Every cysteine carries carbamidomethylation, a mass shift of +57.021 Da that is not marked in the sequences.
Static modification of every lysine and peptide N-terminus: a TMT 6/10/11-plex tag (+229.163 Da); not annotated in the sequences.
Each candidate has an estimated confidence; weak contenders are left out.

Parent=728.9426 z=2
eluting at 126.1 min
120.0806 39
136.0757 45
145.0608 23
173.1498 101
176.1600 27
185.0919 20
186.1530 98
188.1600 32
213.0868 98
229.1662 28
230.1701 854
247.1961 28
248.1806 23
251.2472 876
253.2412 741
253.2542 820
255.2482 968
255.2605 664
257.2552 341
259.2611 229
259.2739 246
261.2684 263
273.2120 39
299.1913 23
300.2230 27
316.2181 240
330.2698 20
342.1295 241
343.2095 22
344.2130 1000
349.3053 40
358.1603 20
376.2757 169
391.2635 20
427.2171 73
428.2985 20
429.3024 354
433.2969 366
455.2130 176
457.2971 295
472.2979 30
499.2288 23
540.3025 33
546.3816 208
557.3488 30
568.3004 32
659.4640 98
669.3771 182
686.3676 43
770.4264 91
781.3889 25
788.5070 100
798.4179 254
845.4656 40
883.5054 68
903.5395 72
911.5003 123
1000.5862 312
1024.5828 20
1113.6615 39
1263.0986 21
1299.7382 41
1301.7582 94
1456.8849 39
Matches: {"NLPDELIGK": "99%"}
PTMs: only the fixed ones | Molecular formula: C60[13C]8H115N13[15N]2O19 | Calculated monoisotopic mass: 1455.8703 Da | Intensity explained: 46% | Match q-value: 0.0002 | Organism: Mytilus galloprovincialis | Measured neutral mass: 1455.871 Da | Residues the ladder does not order: none
Assignments: 230.1701 is intact tag, 316.2181 is a1, 342.1295 is int. PDE, 344.2130 is b1, 358.1603 is int. DEL, 376.2757 is y1, 429.3024 is a2, 433.2969 is y2, 455.2130 is int. LPDE, 457.2971 is b2, 546.3816 is y3, 568.3004 is int. PDELI, 659.4640 is y4, 669.3771 is b4, 770.4264 is a5, 781.3889 is b5-NH3, 788.5070 is y5, 798.4179 is b5, 883.5054 is a6, 903.5395 is y6, 911.5003 is b6, 1000.5862 is y7, 1024.5828 is b7, 1113.6615 is y8, 1456.8849 is parent

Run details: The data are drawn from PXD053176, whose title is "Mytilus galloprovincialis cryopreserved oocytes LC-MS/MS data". Organism(s): Mytilus galloprovincialis. Conditions of this sample: material: oocytes; multiplexed conditions: seawater control, DMSO 1.5 M, ethylene glycol 1.5 M, each cryoprotectant with flash freezing or monitored slow freezing; fraction: 5. Enzymatic digestion was performed using trypsin. Acquisition was done on LTQ Orbitrap Elite.